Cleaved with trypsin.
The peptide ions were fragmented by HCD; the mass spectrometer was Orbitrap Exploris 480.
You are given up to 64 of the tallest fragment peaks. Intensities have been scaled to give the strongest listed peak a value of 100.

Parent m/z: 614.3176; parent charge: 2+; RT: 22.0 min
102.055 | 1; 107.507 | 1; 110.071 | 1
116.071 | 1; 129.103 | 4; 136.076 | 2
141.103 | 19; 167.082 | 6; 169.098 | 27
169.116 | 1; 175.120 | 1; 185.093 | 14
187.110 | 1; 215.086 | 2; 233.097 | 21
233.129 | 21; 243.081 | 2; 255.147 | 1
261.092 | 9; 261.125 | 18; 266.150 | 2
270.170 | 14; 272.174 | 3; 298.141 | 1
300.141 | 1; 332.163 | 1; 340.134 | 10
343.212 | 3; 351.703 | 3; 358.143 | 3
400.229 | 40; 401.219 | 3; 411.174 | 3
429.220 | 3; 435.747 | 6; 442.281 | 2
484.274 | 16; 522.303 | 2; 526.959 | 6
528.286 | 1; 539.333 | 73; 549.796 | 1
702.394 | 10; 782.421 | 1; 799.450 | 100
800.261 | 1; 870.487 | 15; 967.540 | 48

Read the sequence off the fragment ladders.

Neutral mass 1226.621 Da (precursor m/z 614.3176, 2+).

From the C-terminus, the y series, with water plus one proton (19.018) as its origin:
y1 175.120: +156.102 = R
y2 272.174: +97.054 = P
y3 343.212: +71.038 = A
y4 442.281: +99.069 = V
y5 539.333: +97.052 = P
y6 702.394: +163.061 = Y
y7 799.450: +97.056 = P
y8 870.487: +71.037 = A
y9 967.540: +97.053 = P
Going from the last y ion to the whole peptide (MH+): 260.09 = possibly E + M (order not shown)

Stepping through the b ions from the N-terminus, beginning from a proton (1.007):
b2 261.092: +260.085 = possibly E + M (order not shown)
b3 358.143: +97.051 = P

What the steps support is [gap 260.085]PAPYPVAPR; they leave the rest open.

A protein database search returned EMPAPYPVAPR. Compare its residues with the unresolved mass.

The gap of 260.085 is EM, calculated 260.083.
The whole peptide comes to 1226.612 Da, against 1226.621 measured.

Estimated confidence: 0.99
Assigned peaks:
ion	m/z
a1+	102.055
Y immonium	136.076
internal PA-CO	141.103
internal PA	169.098
y1+	175.120
a2+	233.097
internal PY-CO	233.129
b2-H2O+	243.081
y2-NH3+	255.147
b2+	261.092
internal PY	261.125
internal PAP	266.150
y5++	270.170
y2+	272.174
internal MPA	300.141
internal APY	332.163
b3-H2O+	340.134
y3+	343.212
y6++	351.703
b3+	358.143
y7++	400.229
b4-H2O+	411.174
y8++	435.747
y4+	442.281
y9++	484.274
y5-NH3+	522.303
internal PYPVA	528.286
y5+	539.333
y10++	549.796
y6+	702.394
y7-NH3+	782.421
y7+	799.450
y8+	870.487
y9+	967.540